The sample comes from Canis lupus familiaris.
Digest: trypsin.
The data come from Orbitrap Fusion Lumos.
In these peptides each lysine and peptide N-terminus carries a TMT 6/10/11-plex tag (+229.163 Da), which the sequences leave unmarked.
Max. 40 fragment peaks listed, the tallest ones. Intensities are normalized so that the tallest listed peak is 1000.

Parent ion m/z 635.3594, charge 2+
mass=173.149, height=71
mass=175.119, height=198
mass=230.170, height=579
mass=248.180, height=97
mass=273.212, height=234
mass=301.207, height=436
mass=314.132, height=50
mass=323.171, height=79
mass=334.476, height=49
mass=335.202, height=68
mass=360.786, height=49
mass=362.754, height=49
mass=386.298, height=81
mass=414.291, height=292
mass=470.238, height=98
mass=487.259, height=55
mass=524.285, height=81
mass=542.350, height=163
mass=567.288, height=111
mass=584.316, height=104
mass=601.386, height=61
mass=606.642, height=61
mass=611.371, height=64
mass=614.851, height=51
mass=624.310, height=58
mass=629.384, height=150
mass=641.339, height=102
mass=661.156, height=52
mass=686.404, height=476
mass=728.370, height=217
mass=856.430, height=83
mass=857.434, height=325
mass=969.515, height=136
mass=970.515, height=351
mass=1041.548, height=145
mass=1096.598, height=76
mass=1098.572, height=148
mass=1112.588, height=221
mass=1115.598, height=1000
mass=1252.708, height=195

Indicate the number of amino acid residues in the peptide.
The peptide has 10 residues.

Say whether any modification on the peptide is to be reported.
Nope.

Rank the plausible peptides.
ALQSGPPQSR, probability 99%

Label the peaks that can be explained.
y1	175.119
cleaved tag	230.170
a1	273.212
b1	301.207
int(PPQ)	323.171
a2	386.298
b2	414.291
y4-NH3	470.238
y4	487.259
b3	542.350
y5-NH3	567.288
y5	584.316
a4	601.386
b4-H2O	611.371
y6-NH3	624.310
b4	629.384
y6	641.339
b5	686.404
y7	728.370
y8	856.430
y9	969.515

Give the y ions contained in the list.
y1, y4, y5, y6, y7, y8 and y9.

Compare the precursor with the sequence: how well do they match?
We calculate m/z 635.3593, so the error is +0.2 ppm.